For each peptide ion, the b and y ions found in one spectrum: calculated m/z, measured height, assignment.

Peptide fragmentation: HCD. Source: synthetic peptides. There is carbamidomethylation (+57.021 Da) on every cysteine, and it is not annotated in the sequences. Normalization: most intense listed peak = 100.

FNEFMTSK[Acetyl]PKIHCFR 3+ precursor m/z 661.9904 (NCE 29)
175.119 7 y1
262.119 40 b2
322.187 2 y2
391.161 23 b3
479.258 14 y7^2
482.218 3 y3
564.311 14 y8^2
607.827 25 y9^2
619.277 18 y4
658.351 73 y10^2
723.871 100 y11^2
732.361 7 y5
797.405 94 y12^2
861.926 80 y13^2
918.948 34 y14^2
957.509 51 y7
1214.646 6 y9
1315.694 3 y10

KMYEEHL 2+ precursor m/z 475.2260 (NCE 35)
132.102 19 y1
260.143 7 b2
269.161 100 y2
398.203 29 y3
409.679 19 b6^2
423.206 4 b3
527.246 19 y4
552.249 3 b4
681.291 24 b5
690.309 73 y5
818.350 14 b6
821.350 70 y6

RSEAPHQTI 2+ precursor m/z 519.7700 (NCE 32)
132.102 8 y1
233.150 7 y2
339.670 49 b6^2
361.208 10 y3
373.183 9 b3
403.699 100 b7^2
444.220 29 b4
454.223 42 b8^2
541.273 18 b5
595.320 5 y5
678.332 88 b6
806.390 6 b7

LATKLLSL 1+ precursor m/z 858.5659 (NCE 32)
185.128 16 b2
219.134 3 y2
286.176 14 b3
414.271 32 b4
527.355 100 b5
573.397 15 y5
640.439 71 b6
674.445 12 y6
727.471 22 b7
745.482 5 y7

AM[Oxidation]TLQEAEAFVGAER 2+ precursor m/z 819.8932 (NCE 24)
175.119 9 y1
219.080 42 b2
304.162 12 y2
320.127 45 b3
375.199 11 y3
432.220 82 y4
433.212 30 b4
531.289 38 y5
561.270 19 b5
603.791 7 y11^2
660.333 2 y12^2
678.357 44 y6
690.313 25 b6
710.857 9 y13^2
749.394 54 y7
761.350 14 b7
784.375 4 y14^2
878.437 56 y8
890.392 15 b8
949.474 78 y9
961.430 17 b9
1078.516 85 y10
1108.498 14 b10
1206.575 100 y11
1207.566 58 b11
1264.588 3 b12
1319.659 24 y12
1335.625 4 b13
1420.707 37 y13
1464.667 1 b14